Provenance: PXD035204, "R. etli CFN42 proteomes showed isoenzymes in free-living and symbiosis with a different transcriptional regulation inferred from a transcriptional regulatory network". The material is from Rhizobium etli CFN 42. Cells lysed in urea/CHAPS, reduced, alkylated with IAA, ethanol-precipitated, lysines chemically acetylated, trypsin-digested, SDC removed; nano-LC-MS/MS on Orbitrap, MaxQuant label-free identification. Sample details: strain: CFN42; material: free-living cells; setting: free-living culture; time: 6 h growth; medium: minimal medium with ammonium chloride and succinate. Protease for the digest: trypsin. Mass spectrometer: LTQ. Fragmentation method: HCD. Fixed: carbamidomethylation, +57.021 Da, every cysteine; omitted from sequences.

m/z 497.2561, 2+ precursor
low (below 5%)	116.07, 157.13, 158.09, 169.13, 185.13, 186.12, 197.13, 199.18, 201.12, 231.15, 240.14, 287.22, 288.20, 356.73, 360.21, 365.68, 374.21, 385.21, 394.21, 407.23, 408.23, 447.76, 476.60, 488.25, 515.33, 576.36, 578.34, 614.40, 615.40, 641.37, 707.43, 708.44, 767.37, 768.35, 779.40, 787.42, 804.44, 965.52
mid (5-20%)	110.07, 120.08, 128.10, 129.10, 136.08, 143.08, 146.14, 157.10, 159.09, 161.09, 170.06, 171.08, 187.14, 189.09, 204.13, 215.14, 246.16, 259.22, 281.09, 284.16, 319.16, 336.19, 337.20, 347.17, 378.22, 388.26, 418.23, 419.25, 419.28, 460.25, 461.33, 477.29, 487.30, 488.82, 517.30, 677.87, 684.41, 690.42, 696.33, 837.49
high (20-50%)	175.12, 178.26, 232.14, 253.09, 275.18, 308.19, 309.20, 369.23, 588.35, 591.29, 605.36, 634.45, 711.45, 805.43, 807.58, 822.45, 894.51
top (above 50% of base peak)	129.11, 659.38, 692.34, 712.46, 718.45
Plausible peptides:
* STLTMLDGR (very strong, 99%)
Modifications: none
Backbone bonds with an ion: 7 of 8
Source protein: Single-stranded DNA-binding protein (ssb, Q2K8E4)
Protein positions: 109-117
Neutral mass: 992.498 Da
Termini: one end was not made by the enzyme
Order taken from the database: S1-T2
Ion assignments:
y1 175.12
y2 232.14
y3 347.17
y4 460.25
y5 591.29
y6 692.34
y7 805.43
b2 189.09
y1-NH3 158.09
y7-H2O 787.42
y7-H2O++ 394.21
b2-H2O 171.08
b3-H2O 284.16
b4-H2O 385.21
a2 161.09
precursor-H2O++ 488.25